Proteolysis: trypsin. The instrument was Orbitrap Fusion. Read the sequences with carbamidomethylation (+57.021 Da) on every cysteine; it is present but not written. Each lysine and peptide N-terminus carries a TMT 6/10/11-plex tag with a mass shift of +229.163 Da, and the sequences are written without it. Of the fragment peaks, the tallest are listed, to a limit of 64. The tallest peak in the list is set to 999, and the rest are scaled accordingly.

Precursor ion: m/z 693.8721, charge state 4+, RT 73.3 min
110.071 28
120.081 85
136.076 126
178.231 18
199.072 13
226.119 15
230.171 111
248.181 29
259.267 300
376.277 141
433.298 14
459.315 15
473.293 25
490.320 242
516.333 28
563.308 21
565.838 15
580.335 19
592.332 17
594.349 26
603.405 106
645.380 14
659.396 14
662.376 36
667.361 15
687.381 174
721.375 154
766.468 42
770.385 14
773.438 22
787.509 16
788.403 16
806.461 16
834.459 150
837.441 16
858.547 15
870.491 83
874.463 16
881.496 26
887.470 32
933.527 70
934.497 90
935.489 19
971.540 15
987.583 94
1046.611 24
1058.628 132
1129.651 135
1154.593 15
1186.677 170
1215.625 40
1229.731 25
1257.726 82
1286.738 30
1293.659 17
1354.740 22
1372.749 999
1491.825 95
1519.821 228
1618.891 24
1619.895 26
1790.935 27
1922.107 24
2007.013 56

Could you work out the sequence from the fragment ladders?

Precursor at m/z 693.8721 and 4+, hence neutral mass 2771.459 Da.

The y ions, taken from the C-terminus, build up from water plus a proton (19.018):
y1 376.277: +357.259 = K(+229.16)
y2 490.320: +114.043 = N
y3 603.405: +113.085 = L/I
y4 766.468: +163.063 = Y
y5 881.496: +115.028 = D
y? 1154.593: +273.097 = possibly C(+57.02) + L/I, or S + W (order not shown)
Between the last y ion and the whole peptide (MH+): 1617.87 = a gap, not read here

b series, N-terminal end first, starting from the mass of a proton (1.007):
b? 787.509: +786.502 = a gap, not read here
b? 858.547: +71.038 = A
b? 987.583: +129.036 = E
b? 1058.628: +71.045 = A
b? 1186.677: +128.049 = possibly Q, or A + G (order not shown)
b? 1257.726: +71.049 = A
b? 1372.749: +115.023 = D
b? 1519.821: +147.072 = F
b? 1618.891: +99.070 = V
b? 1790.935: +172.044 = possibly D + G (order not shown)
b? 2007.013: +216.078 = possibly D + T, or E + S (order not shown)

The complement of y 881.496 lies 101.04 from b 1790.935: T

So far the sequence reads (786.502 Da)AEA(128.049 Da)ADFV(172.044 Da)TDYLNK, with masses in place of the unread parts. Mass does not tell L from I, so L stands for either.

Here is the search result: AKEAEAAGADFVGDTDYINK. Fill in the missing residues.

- (+229.16)-AK(+229.16)E: calculated 786.501, observed 786.502
- AG: calculated 128.059, observed 128.049
- GD: calculated 172.048, observed 172.044
The whole peptide comes to 2771.459 Da, against 2771.459 measured.

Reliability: confident, 99%
Peak assignments: 120.08 [immonium F], 136.08 [immonium Y], 230.17 [cleaved tag], 376.28 [y1+], 473.29 [y2-NH3+], 490.32 [y2+], 603.41 [y3+], 766.47 [y4+], 787.51 [b3+], 858.55 [b4+], 881.50 [y5+], 987.58 [b5+], 1058.63 [b6+], 1154.59 [y8+], 1186.68 [b8+], 1229.73 [a9+], 1257.73 [b9+], 1354.74 [b10-H2O+], 1372.75 [b10+], 1491.83 [a11+], 1519.82 [b11+], 1618.89 [b12+], 1619.90 [b12+ isotope], 1790.94 [b14+], 2007.01 [b16+]